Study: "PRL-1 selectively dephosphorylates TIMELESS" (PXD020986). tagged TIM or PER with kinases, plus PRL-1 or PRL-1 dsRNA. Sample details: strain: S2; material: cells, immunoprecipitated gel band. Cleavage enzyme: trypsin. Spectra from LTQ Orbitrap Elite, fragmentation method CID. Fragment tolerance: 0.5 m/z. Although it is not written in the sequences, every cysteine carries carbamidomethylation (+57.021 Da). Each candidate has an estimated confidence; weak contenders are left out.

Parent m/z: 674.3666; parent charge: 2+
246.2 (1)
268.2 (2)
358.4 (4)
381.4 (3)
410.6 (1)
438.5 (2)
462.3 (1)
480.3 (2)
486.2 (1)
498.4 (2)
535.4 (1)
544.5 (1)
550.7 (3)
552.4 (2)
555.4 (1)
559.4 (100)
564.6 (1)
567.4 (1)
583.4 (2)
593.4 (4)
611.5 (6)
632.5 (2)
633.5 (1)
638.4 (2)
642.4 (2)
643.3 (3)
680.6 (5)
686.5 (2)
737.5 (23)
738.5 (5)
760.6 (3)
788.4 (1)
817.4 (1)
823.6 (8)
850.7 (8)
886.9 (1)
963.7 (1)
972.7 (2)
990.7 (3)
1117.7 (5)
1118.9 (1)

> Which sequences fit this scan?
TEPGLLGPPQPNK (99%)

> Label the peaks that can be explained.
y11^2: 559.4
y7: 737.5
y8: 850.7
b6: 611.5
y11: 1117.7
y6: 680.6
y7 iso1: 738.5
y3: 358.4
b6-H2O: 593.4
b10: 990.7
y5: 583.4
y11 iso1: 1118.9

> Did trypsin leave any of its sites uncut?
No site was missed.

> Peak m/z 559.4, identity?
For m/z 559.4, the assignment is y11^2: the last 11 residues (PGLLGPPQPNK), charge 2+.

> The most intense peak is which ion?
At m/z 559.4 the ion is y11^2, which denotes the last 11 residues (PGLLGPPQPNK), charge 2+.

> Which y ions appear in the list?
y3, y5, y6, y7, y8 and y11.